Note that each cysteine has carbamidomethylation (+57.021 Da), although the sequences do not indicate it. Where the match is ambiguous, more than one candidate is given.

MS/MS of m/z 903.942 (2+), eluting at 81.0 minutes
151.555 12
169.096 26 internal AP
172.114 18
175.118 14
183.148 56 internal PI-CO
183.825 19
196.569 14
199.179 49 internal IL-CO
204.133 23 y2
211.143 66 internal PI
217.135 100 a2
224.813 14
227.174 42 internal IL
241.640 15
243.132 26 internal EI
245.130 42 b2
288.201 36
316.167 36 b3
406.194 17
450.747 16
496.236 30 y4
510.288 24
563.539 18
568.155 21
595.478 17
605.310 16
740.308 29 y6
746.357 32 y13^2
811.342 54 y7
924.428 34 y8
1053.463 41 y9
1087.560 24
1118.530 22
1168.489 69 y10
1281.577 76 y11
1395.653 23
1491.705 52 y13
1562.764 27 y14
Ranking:
1) MIAPILDEIADEYQ[+0.9840]GK | 98%
Modifications: deamidation on Q14
Chemical formula: C80H127N17O28S
Matched intensity: 73%
Bonds covered: 10 of 15
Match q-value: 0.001

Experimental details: Proteins were proteolysed with trypsin. Fragmentation was carried out by HCD, with Orbitrap Fusion Lumos as the instrument.